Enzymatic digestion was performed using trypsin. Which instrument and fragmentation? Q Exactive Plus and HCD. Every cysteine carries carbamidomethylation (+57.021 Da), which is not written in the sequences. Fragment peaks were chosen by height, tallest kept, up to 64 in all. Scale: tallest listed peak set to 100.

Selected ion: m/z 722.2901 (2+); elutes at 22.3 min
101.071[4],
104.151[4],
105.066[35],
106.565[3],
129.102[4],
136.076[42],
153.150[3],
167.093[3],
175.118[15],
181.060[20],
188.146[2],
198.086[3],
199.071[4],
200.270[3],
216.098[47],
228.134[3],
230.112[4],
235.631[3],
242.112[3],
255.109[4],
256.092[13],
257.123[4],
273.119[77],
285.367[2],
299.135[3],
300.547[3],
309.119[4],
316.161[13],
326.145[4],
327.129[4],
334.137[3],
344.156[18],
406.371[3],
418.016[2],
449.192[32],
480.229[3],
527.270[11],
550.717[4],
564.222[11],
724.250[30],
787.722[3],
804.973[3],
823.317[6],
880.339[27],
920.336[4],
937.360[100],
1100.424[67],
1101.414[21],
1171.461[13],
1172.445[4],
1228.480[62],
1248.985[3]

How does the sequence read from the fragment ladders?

Precursor: m/z 722.2901; charge: 2+; neutral mass: 1442.566 Da.

We read the y series from the C-terminus, starting from water plus a proton (19.018):
y1 175.118: +156.100 = R
y3 449.192: +274.074 = a gap that fits C(+57.02) + N (order open)
y4 564.222: +115.030 = D
y5 724.250: +160.028 = C(+57.02)
y6 823.317: +99.067 = V
y7 880.339: +57.022 = G
y8 937.360: +57.021 = G
y9 1100.424: +163.064 = Y
y10 1171.461: +71.037 = A
y11 1228.480: +57.019 = G
What is left from the last y ion to MH+: 215.09 = a gap that fits N + T, or Q + S (order open)

For the b series, read from the N-terminus and start from a proton (1.007):
b2 216.098: +215.091 = a gap that fits N + T, or Q + S (order open)
b3 273.119: +57.021 = G
b4 344.156: +71.037 = A

Partial sequence: <215.091>GAYGGVCD<274.074>R.

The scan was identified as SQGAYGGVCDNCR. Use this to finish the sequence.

215.091 Da is SQ, whose residues add up to 215.091.
274.074 Da is NC(cam), whose residues add up to 274.074.
Its calculated mass is 1442.567 Da, and the precursor gives 1442.566.

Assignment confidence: 99%
Peak labels: 175.118 y1; 449.192 y3; 564.222 y4; 724.250 y5; 823.317 y6; 880.339 y7; 937.360 y8; 1100.424 y9; 550.717 y9++; 1171.461 y10; 1228.480 y11; 216.098 b2; 273.119 b3; 344.156 b4; 920.336 y8-NH3; 198.086 b2-H2O; 199.071 b2-NH3; 255.109 b3-H2O; 256.092 b3-NH3; 326.145 b4-H2O; 327.129 b4-NH3; 316.161 a4; 257.123 internal QGA; 101.071 Imm-Q; 136.076 Imm-Y